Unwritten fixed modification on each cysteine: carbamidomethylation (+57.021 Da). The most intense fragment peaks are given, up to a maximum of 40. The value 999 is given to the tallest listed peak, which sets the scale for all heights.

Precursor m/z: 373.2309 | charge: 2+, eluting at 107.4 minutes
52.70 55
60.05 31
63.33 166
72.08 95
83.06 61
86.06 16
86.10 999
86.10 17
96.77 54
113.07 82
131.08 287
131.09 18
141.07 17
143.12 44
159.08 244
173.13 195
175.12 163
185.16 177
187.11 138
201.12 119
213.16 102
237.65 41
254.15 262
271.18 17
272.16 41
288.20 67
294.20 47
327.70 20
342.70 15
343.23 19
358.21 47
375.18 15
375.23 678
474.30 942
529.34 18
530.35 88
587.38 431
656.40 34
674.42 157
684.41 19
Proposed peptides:
* ASLVSLR [firm]
Modifications: none
Calculated mass: 744.4494 Da
Share of listed intensity explained: 88%
Cleavages seen: 6 of 6
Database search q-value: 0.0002
What each peak is: 60.05: S immonium, 72.08: V immonium, 86.10: L/I immonium, 131.08: a2, 141.07: b2-H2O, 159.08: b2, 173.13: internal SL-CO, 175.12: y1, 185.16: internal LV-CO, 187.11: internal VS, 201.12: internal SL, 213.16: internal LV, 237.65: y4^2+, 254.15: b3-H2O, 271.18: y2-NH3, 272.16: b3, 288.20: y2, 294.20: y5^2+, 358.21: y3-NH3, 375.23: y3, 474.30: y4, 587.38: y5, 656.40: y6-H2O, 674.42: y6

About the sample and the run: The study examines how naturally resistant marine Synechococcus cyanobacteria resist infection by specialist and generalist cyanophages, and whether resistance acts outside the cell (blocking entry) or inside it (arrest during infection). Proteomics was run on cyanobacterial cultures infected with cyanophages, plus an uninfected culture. Recorded for this sample: organism: Synechococcus; treatment: cyanophage infection. Protein digestion was performed with trypsin. MS2 spectra: HCD, acquired on Q Exactive.